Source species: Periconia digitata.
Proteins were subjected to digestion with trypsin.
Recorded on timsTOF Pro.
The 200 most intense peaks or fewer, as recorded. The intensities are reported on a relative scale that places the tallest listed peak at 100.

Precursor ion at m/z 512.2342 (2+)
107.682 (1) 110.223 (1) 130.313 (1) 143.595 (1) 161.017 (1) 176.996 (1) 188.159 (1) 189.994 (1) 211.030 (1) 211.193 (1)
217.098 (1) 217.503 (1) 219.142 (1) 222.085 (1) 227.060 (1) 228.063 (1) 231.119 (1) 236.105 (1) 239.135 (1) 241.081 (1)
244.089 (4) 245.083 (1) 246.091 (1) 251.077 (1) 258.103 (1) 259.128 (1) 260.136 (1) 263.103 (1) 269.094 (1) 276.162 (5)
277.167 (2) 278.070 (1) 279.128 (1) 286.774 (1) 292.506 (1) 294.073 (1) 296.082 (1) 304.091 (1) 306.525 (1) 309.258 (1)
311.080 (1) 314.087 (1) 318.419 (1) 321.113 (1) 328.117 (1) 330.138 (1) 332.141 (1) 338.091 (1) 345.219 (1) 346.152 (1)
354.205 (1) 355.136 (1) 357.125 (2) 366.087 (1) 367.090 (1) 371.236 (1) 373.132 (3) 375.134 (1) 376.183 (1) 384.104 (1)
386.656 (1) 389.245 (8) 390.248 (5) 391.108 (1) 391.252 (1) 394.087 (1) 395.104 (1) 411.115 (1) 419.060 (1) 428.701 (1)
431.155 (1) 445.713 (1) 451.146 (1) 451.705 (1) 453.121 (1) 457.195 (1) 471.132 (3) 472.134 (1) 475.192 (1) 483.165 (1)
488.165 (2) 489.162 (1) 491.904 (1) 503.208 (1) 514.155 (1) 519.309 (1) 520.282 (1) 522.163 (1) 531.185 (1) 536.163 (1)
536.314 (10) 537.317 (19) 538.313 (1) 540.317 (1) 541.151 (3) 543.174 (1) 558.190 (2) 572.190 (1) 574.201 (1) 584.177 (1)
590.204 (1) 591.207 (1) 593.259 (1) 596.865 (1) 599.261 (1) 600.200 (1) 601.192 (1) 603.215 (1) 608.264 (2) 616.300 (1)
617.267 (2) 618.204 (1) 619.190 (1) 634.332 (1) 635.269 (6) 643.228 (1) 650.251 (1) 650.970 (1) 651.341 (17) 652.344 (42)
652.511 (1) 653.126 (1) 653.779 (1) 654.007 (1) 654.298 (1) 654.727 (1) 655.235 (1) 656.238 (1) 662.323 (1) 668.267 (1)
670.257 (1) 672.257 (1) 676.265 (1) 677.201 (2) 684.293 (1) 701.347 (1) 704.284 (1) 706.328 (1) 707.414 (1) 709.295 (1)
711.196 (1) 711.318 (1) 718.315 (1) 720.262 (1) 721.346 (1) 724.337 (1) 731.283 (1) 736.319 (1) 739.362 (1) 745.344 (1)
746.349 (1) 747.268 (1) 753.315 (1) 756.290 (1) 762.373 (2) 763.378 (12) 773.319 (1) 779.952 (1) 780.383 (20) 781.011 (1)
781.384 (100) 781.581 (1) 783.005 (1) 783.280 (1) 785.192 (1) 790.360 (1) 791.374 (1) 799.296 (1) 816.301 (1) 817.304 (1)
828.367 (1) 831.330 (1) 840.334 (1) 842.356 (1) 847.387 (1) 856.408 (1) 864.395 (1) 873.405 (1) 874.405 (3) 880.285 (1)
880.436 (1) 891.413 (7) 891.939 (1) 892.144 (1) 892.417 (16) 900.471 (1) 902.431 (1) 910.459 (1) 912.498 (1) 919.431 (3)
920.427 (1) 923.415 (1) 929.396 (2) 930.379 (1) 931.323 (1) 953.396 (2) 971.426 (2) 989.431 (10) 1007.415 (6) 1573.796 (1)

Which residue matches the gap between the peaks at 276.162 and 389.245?
Delta = 113.083; match: leucine or isoleucine (L/I) (residue mass 113.084).

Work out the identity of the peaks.
276.16 → y_2
389.25 → y_3
536.31 → y_4
651.34 → y_5
780.38 → y_6
244.09 → b_2
373.13 → b_3
488.17 → b_4
371.24 → y_3-H2O
762.37 → y_6-H2O
891.41 → y_7-NH3
445.71 → y_7-H2O++
227.06 → b_2-NH3
471.13 → b_4-NH3
618.20 → b_5-NH3
731.28 → b_6-NH3
831.33 → b_7-H2O
376.18 → int. DFL
228.06 → b_2-NH3 isotope
277.17 → y_2 isotope
390.25 → y_3 isotope
391.25 → y_3 2nd isotope
472.13 → b_4-NH3 isotope

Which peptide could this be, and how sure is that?
DQEDFLTR
Estimated probability: 0.99
Competing matches: none

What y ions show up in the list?
y2, y3, y4, y5 and y6.

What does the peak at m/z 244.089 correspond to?
You are looking at b_2 at m/z 244.089, which corresponds to the first 2 residues (DQ), charge 1+.

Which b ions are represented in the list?
b2, b3 and b4.

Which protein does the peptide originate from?
Amino acid permease/ SLC12A domain-containing protein (PDIGIT_LOCUS15159, A0A9W4XSH6), residues 35 to 42.